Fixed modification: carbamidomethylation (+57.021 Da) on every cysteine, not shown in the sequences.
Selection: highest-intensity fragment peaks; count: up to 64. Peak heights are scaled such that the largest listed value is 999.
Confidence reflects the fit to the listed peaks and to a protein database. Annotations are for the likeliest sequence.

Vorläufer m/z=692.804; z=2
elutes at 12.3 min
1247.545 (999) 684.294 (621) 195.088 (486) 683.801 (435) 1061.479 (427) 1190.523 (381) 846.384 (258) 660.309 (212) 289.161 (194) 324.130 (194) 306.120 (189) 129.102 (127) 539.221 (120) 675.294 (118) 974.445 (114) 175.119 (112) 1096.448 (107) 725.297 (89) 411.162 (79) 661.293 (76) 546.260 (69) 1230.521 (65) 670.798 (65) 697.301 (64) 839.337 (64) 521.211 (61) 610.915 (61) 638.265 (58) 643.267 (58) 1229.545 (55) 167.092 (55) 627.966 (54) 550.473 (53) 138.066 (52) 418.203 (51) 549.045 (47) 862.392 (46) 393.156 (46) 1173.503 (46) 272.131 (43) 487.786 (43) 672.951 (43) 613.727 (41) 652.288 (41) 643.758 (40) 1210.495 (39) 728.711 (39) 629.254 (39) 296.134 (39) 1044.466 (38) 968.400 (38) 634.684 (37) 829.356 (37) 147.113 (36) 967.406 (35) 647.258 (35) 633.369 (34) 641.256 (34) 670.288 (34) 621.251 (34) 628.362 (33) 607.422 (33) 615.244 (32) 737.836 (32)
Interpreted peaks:
175.119 → y_1+ +R
289.161 → y_2+ +N
418.203 → y_3+ +E
546.260 → y_4+ +Q
660.309 → y_5+ +N
846.384 → y_6+ +W
974.445 → y_7+ +Q
1061.479 → y_8+ +S
1190.523 → y_9+ +E
1247.545 → y_10+ +G
195.088 → b_2+ +HG
324.130 → b_3+ +E
411.162 → b_4+ +S
539.221 → b_5+ +Q
725.297 → b_6+ +W
839.337 → b_7+ +N
967.406 → b_8+ +Q
1096.448 → b_9+ +E
1210.495 → b_10+ +N
272.131 → y_2-NH3+
643.267 → y_5-NH3+
829.356 → y_6-NH3+
1044.466 → y_8-NH3+
1173.503 → y_9-NH3+
1229.545 → y_10-H2O+
1230.521 → y_10-NH3+
306.120 → b_3-H2O+
393.156 → b_4-H2O+
521.211 → b_5-H2O+
167.092 → a_2+
296.134 → a_3+
697.301 → a_6+
683.801 → precursor-H2O++
684.294 → precursor-NH3++
Ranked matches:
- HGESQWNQENR: 0.99
Monoisotopic mass: 1383.5916 Da | Matched intensity: 80% | Bond coverage: 10 of 10 | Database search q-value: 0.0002

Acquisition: For digestion, trypsin was used. Setup: LTQ Orbitrap Elite, HCD.